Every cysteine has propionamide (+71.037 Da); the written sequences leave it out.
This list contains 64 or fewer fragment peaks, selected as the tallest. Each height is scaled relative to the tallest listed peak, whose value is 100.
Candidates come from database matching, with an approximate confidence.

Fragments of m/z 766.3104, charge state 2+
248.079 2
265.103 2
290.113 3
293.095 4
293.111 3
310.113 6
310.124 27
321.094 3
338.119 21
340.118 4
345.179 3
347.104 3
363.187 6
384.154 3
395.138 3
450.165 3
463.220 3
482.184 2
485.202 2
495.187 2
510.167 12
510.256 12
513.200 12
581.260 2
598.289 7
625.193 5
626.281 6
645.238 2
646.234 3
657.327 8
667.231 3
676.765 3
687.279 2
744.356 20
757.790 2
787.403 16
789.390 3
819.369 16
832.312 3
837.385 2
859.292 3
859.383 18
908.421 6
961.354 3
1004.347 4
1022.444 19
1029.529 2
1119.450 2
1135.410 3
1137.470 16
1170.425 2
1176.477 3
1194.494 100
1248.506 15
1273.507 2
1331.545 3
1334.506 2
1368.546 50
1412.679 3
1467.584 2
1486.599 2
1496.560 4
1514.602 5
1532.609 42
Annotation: {"363.187": "y3", "510.256": "y4", "657.327": "y5", "744.356": "y6", "859.383": "y7", "1022.444": "y8", "1137.470": "y9", "1194.494": "y10", "1368.546": "y11", "338.119": "b2", "395.138": "b3", "510.167": "b4", "345.179": "y3-H2O", "1176.477": "y10-H2O", "1004.347": "b8-H2O", "310.124": "a2", "757.790": "precursor-NH3 2+", "347.104": "int CGD", "513.200": "int YDSF"}
Candidate peptides:
* YCGDYDSFFESK (prob. 99%)
Modified residues: only the fixed ones
Formula: C69H90N14O24S
Calculated mass: 1530.5973 Da
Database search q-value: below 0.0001
Stretches of unproven order: E10-K12

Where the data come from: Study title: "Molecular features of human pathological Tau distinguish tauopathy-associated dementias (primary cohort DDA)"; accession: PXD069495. Origin (species): Homo sapiens. The sample: material: cerebral cortex; clinical group: chronic traumatic encephalopathy; extract: sarkosyl-insoluble fraction. Peptides were produced with trypsin as the protease. Measurements were performed with timsTOF Pro as the instrument.